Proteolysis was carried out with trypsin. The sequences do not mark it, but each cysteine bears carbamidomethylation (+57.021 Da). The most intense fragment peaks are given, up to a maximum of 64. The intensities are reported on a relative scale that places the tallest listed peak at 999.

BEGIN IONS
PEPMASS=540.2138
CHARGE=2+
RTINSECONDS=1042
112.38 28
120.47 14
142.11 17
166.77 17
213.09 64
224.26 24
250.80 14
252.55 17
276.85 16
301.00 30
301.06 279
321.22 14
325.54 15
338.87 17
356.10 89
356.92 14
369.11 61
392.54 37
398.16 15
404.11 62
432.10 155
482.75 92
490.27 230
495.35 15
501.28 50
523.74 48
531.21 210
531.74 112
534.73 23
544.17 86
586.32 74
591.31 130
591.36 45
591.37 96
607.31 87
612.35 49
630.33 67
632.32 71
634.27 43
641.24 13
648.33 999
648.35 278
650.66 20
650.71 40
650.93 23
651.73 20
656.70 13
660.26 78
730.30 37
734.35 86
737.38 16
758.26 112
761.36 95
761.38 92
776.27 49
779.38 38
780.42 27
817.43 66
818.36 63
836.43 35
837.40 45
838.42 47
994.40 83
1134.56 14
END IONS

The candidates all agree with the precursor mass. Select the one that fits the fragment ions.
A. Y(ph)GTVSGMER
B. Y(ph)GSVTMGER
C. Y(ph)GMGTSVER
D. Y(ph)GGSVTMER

Candidate C.

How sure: 0.99
Assigned peaks: [(301.06, "b2"), (432.10, "b3"), (490.27, "y4"), (531.21, "prec-H2O 2+"), (591.31, "y5"), (630.33, "y6-H2O"), (648.33, "y6"), (758.26, "b7-H2O"), (761.36, "y7-H2O"), (776.27, "b7"), (779.38, "y7")]